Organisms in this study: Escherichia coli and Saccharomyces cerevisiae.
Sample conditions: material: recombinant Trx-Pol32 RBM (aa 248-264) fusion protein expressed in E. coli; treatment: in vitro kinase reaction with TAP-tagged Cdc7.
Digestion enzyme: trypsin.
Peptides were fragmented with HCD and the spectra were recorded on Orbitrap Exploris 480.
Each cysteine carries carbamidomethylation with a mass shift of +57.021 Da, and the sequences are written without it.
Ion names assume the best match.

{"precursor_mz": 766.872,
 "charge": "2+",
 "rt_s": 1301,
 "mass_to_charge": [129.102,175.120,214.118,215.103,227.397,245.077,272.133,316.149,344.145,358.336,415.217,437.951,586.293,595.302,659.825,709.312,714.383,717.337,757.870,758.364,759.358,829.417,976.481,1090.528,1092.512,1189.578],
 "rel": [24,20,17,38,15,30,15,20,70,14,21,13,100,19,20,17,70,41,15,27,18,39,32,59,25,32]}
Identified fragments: 175.12: y1 | 586.29: y5 | 714.38: y6 | 829.42: y7 | 415.22: y7^2 | 976.48: y8 | 1090.53: y9 | 1189.58: y10 | 595.30: y10^2 | 659.83: y11^2 | 717.34: y12^2 | 215.10: b2 | 344.15: b3 | 316.15: a3 | 757.87: parent-18^2 | 758.36: parent-17^2 | 214.12: int(VN) | 245.08: int(N(deam)E)
Top hit: VN(deam)EVNFDKPENAR
Chance of being right: 0.99
Modifications: deamidation on N2
Molecular formula: C65H101N19O24
Matched intensity: 83%
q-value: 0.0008
Protein: Transcription termination factor Rho (rho, P0AG32)
Species: Escherichia coli
Observed mass: 1531.729 Da